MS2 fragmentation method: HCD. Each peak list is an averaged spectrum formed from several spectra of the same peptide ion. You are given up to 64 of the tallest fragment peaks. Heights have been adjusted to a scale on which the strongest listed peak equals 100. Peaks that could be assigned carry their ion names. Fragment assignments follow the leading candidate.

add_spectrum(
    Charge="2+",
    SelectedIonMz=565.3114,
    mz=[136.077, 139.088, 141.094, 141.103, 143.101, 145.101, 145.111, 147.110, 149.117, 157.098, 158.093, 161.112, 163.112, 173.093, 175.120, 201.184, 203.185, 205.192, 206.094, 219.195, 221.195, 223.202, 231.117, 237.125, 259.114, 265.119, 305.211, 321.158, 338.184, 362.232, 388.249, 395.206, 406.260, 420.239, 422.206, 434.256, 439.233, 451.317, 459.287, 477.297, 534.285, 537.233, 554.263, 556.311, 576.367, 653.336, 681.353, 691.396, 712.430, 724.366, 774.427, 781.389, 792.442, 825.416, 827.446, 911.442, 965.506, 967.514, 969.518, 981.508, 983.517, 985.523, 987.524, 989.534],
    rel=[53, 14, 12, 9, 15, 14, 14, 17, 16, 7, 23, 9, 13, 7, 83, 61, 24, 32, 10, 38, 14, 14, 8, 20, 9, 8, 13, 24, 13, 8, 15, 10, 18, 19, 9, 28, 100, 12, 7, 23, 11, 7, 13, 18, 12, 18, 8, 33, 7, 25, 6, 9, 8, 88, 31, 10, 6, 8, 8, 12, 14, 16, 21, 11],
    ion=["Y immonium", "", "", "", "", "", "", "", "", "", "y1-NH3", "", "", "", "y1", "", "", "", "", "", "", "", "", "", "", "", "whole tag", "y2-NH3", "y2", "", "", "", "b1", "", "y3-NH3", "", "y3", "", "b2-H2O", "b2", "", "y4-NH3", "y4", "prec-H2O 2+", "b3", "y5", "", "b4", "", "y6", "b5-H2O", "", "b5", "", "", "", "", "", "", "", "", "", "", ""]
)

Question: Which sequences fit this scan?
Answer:
1. (itraq8)-TAVDTYR (prob. 99%)

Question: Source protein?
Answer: Aconitate hydratase B (acnB, P36683), residues 836 to 842.